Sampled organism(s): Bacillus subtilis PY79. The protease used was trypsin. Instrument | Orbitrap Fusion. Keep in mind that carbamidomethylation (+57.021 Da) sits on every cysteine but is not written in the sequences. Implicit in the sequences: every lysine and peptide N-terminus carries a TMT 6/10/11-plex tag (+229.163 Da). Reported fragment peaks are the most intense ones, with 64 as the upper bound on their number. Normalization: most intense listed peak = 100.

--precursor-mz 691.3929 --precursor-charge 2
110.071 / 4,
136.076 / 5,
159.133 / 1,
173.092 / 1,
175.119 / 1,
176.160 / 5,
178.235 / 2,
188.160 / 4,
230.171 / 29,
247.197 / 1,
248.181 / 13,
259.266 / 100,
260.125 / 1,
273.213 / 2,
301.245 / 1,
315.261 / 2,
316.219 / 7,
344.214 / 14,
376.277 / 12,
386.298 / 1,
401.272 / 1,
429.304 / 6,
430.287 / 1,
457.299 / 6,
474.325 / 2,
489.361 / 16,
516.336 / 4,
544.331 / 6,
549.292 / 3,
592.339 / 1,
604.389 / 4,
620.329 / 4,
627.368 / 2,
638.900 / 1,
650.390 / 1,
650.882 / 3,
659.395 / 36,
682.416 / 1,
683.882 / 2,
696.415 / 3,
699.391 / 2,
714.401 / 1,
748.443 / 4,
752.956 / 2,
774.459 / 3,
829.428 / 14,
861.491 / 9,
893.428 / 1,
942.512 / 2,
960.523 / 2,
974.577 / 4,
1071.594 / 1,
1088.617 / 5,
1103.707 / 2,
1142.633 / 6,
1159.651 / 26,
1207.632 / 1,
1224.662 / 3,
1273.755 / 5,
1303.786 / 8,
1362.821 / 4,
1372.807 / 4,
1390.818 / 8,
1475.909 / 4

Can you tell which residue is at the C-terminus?
K (lysine).

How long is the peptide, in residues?
It contains 8 residues.

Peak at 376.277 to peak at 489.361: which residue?
The difference is 113.084, which corresponds to leucine or isoleucine (L/I), residue mass 113.084.

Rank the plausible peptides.
NISM[+15.9949]SDLK 0.99

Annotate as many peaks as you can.
intact tag 230.17 | a1 316.22 | b1 344.21 | y1 376.28 | a2 429.30 | b2 457.30 | y2 489.36 | a3 516.34 | b3 544.33 | y3 604.39 | b4-CH4SO 627.37 | parent-CH4SO^2 659.40 | b5-CH4SO 714.40 | y5-CH4SO 774.46 | b6-CH4SO 829.43 | y6-CH4SO 861.49 | b6 893.43 | b7-CH4SO 942.51 | y7-CH4SO 974.58